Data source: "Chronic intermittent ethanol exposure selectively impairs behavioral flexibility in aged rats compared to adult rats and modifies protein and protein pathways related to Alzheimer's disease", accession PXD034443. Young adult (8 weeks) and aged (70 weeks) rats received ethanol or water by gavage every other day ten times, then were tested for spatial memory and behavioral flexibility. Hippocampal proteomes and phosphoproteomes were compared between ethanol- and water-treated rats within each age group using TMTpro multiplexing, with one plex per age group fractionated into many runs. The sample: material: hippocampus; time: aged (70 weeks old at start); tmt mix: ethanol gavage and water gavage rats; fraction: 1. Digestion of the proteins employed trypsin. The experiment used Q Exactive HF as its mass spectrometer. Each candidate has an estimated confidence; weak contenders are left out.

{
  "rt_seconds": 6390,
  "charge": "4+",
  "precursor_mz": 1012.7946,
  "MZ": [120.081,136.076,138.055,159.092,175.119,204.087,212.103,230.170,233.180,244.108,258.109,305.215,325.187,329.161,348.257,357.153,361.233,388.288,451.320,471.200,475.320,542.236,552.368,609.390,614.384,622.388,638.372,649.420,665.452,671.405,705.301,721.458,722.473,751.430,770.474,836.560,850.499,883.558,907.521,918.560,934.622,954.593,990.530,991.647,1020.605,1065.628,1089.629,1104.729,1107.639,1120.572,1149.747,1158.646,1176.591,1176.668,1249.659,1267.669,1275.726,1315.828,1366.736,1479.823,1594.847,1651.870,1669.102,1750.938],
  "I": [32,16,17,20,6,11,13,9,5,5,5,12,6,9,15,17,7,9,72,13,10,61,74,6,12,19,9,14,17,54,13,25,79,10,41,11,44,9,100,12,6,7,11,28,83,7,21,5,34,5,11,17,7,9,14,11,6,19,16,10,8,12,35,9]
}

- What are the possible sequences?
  {"[+304.2071]-GIFVEGLSC[+57.0215]VLDGVFGTGNGSTSSSPNIGVLGITK[+304.2071]": "99%"}

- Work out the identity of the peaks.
  * 120.08 = immonium F
* 212.10 = internal PN
* 305.22 = cleaved tag
* 325.19 = internal PNI
* 451.32 = y1
* 475.32 = b2
* 552.37 = y2
* 622.39 = b3
* 665.45 = y3
* 721.46 = b4
* 722.47 = y4
* 850.50 = b5
* 907.52 = b6
* 934.62 = y6
* 991.65 = y7
* 1020.61 = b7
* 1089.63 = b8-18
* 1104.73 = y8
* 1107.64 = b8
* 1249.66 = b9-18
* 1267.67 = b9
* 1315.83 = y10
* 1366.74 = b10
* 1479.82 = b11
* 1594.85 = b12
* 1651.87 = b13
* 1750.94 = b14

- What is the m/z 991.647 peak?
  That's y7 at m/z 991.647, in other words the last 7 residues (GVLGITK), charge 1+.